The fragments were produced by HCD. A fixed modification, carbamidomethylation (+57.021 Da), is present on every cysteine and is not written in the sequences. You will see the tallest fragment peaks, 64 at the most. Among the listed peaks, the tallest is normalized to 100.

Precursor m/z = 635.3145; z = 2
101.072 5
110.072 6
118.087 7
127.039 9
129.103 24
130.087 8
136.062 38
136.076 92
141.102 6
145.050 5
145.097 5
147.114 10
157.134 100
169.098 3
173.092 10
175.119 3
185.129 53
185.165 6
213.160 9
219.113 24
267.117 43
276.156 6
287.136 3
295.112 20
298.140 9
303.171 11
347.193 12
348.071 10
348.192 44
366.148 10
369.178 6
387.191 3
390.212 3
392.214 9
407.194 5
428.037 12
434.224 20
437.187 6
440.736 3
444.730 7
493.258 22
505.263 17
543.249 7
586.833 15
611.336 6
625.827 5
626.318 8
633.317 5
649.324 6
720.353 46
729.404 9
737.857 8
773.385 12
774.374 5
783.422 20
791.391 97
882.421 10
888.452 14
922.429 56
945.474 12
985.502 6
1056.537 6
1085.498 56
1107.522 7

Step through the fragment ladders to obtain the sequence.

Converting the precursor at m/z 635.3145 (2+) to neutral mass gives 1268.614 Da.

The y series is read from the C-terminus and starts from water plus a proton (19.018):
y1 147.114: +128.096 = K
y2 276.156: +129.042 = E
y3 347.193: +71.037 = A
y4 434.224: +87.031 = S
y5 505.263: +71.039 = A
y6 633.317: +128.054 = Q
y7 720.353: +87.036 = S
y8 791.391: +71.038 = A
y9 922.429: +131.038 = M
y10 1085.498: +163.069 = Y
From the final y ion to the whole peptide (MH+): 184.12 = perhaps A + L/I (order unknown)

b fragments, read from the N-terminus, starting with one proton (1.007):
b2 185.129: +184.122 = perhaps A + L/I (order unknown)
b3 348.192: +163.063 = Y

Partial sequence: [184.122 Da]YMASQASAEK.

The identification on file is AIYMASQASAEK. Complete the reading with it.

The gap of 184.122 is AI, calculated 184.121.
Peptide mass: 1268.607 Da (calculated).

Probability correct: 99%
Fragment annotation:
y1 147.114
y2 276.156
y3 347.193
y4 434.224
y5 505.263
y6 633.317
y7 720.353
y8 791.391
y9 922.429
y10 1085.498
y10(2+) 543.249
b2 185.129
b3 348.192
y1-H2O 129.103
y1-NH3 130.087
y8-H2O 773.385
y8-NH3 774.374
y8-H2O(2+) 387.191
a2 157.134
internal YM-CO 267.117
internal ASQ 287.136
internal YM 295.112
internal YMA 366.148
Q immonium 101.072
Y immonium 136.076